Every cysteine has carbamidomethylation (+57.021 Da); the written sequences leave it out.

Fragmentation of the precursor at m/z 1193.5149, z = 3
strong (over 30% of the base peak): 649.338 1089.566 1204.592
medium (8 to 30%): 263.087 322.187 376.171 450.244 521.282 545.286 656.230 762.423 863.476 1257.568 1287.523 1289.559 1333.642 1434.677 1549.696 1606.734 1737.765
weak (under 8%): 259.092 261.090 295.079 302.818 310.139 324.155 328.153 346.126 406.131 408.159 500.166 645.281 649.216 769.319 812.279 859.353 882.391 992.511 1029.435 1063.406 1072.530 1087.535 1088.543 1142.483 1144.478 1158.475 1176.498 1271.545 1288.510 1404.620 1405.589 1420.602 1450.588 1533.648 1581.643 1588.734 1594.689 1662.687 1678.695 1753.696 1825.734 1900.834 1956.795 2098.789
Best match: M(ox)M(ox)LPPECGDLLMEEYMGDTEDPETLQAQFR
Est. probability: 0.75
Could also be: MMLPPECGDLLM(ox)EEYM(ox)GDTEDPETLQAQFR, 0.20
The site of the modification is ambiguous.
From protein: Pyrethroid hydrolase Ces2e (Ces2e, Q8BK48); Protein positions: 379-408
Fragment ions (first sequence):
- y2, 322.187
- y3, 450.244
- y4, 521.282
- y5, 649.338
- y6, 762.423
- y7, 863.476
- y8, 992.511
- y9, 1089.566
- y9^2, 545.286
- y10, 1204.592
- y11, 1333.642
- y12, 1434.677
- y13, 1549.696
- y14, 1606.734
- y15, 1737.765
- y16, 1900.834
- b2, 295.079
- b3, 408.159
- b9, 1063.406
- b11, 1289.559
- b12, 1420.602
- b14, 1678.695
- y9-NH3, 1072.530
- y14-H2O, 1588.734
- b10-H2O, 1158.475
- b11-H2O, 1271.545
- internal EE, 259.092
- internal ME, 261.090
- internal PPE, 324.155
- internal DTE, 346.126
- internal PPECGD, 656.230

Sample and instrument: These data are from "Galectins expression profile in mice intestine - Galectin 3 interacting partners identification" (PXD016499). The analysed material came from Mus musculus. The study asks whether glycolipid- and galectin-driven (GL-Lect) endocytosis operates in mouse intestinal enterocytes. Galectins in jejunum enterocyte lysates were enriched with lactose beads and identified by MS. His-tagged galectin-3 bound to jejunum (versus PBS alone) was pulled down with Ni-NTA to identify its binding partners. Sample details: strain: C57BL/6; material: jejunum enterocytes. Cleaved with trypsin. Spectra were acquired by HCD fragmentation.